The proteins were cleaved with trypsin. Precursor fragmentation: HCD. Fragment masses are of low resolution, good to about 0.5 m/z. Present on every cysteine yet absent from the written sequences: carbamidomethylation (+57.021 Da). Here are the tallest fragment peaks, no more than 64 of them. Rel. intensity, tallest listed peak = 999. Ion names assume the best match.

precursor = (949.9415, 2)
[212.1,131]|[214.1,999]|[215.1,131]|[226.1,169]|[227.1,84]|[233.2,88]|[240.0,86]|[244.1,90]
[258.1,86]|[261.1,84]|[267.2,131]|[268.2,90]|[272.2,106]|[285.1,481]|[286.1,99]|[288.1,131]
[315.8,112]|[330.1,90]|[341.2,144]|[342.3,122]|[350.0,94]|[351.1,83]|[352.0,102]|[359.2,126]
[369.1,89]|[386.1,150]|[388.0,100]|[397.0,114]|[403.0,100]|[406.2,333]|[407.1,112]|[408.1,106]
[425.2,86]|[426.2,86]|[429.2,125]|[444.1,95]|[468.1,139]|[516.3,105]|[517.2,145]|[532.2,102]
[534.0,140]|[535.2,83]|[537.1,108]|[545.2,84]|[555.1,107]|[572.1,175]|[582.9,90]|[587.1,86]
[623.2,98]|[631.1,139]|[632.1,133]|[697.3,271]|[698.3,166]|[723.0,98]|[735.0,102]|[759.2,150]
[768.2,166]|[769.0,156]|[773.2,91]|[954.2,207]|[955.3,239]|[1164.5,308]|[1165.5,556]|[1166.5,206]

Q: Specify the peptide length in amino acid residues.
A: 16 amino acid residues.

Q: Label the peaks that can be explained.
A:
* 214.1 = b2
* 285.1 = b3
* 406.2 = y3
* 1164.5 = y9
* 697.3 = y5
* 954.2 = y7
* 572.1 = b6
* 768.2 = y6
* 386.1 = b4
* 517.2 = y4-NH3
* 267.2 = b3-H2O
* 407.1 = y3 isotope
* 555.1 = b6-NH3
* 582.9 = y9^2
* 369.1 = b4-NH3
* 425.2 = b5-H2O
* 426.2 = b5-NH3

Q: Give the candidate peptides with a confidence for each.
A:
- NVATGEYPIWAYQHSY	99%

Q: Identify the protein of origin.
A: Phosphate-binding protein PstS (pstS, P46338), residues 237 to 252.

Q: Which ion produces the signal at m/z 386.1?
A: Identity of m/z 386.1: b4 - the first 4 residues (NVAT), charge 1+.